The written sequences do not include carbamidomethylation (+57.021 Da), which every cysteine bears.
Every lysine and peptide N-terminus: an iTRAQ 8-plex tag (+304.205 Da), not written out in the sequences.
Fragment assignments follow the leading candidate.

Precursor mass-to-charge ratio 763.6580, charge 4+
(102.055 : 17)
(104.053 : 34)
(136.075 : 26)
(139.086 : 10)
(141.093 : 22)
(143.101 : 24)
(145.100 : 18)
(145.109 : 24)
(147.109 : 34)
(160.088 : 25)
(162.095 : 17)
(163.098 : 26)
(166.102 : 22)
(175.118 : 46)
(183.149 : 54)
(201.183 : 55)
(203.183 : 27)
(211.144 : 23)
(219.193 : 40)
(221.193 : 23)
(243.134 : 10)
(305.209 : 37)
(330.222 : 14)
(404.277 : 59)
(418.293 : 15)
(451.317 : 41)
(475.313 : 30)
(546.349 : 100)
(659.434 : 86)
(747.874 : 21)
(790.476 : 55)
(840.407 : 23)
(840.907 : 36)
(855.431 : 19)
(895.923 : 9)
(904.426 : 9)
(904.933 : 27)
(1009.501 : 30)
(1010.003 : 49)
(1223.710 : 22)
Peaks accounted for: 175.118 = y1+ | 855.431 = y6+ | 840.407 = y15++ | 904.426 = y16++ | 1009.501 = y18++ | 404.277 = b1+ | 475.313 = b2+ | 546.349 = b3+ | 659.434 = b4+ | 790.476 = b5+ | 895.923 = y16-NH3++ | 183.149 = int PL-CO | 211.144 = int PL | 243.134 = int LE | 102.055 = imm E | 104.053 = imm M | 136.075 = imm Y | 305.209 = intact tag | 840.907 = y15++ 13C | 904.933 = y16++ 13C | 1010.003 = y18++ 13C
Matches:
* VAAIMLEPLQGEGGVRPGDIEYFQR selected as M+2 - 90%
Calculated mass: 3048.6009 Da | Bonds covered: 10 of 24 | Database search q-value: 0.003 | From protein: Acetylornithine aminotransferase (argD, B0JV60) | Location: 210-234 | Residues whose order the peaks leave open: L6-E7, P8-L9, G11-D19, I20-Q24

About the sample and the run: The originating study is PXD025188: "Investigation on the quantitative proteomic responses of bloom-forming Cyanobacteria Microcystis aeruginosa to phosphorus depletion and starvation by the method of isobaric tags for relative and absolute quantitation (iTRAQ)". The sample was prepared from Microcystis aeruginosa. Experimental condition: strain: FACHB-905; material: cells; medium: BG-11 with varied phosphorus; time: 7 days; mixed conditions: phosphorus 5.4 mg/L (2 replicates), 0.054 mg/L (3 replicates), 0 mg/L (3 replicates); fraction: SCX fraction 7. Digestion: trypsin. Setup: Q Exactive HF, HCD.